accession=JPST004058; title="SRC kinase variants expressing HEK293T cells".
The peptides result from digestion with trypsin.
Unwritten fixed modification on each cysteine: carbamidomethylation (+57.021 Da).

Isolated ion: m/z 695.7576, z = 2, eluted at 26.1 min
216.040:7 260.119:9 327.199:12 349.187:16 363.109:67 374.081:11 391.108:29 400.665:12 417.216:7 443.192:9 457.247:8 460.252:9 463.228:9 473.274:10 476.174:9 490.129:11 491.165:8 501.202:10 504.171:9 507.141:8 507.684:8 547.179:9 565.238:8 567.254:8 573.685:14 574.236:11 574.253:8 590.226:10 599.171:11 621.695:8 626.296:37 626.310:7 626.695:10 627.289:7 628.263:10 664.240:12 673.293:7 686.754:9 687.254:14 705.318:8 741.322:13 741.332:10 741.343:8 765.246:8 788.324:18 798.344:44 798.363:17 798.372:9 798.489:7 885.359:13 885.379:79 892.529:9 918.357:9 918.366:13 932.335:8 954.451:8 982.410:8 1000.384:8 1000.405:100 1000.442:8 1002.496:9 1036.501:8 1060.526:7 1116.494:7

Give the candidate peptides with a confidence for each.
Y[+79.9663]FDSGDYNMAK
ID confidence: 0.99
Close rivals: none close

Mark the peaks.
- 216.04: a1
- 349.19: y3
- 363.11: a2
- 391.11: b2
- 443.19: y8 2+
- 463.23: y4
- 565.24: y10-H2O 2+
- 574.24: y10 2+
- 626.30: y5
- 686.75: p-H2O 2+
- 687.25: p-H2O 2+ isotope
- 741.32: y6
- 798.34: y7
- 885.38: y8
- 1000.41: y9

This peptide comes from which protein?
Alpha-endosulfine (ENSA, O43768), residues 64 to 74 (not unique: other genes encoding it, 1).

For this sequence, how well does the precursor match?
The computed m/z is 695.7547; the error is therefore +4.2 ppm.

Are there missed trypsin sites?
There are none.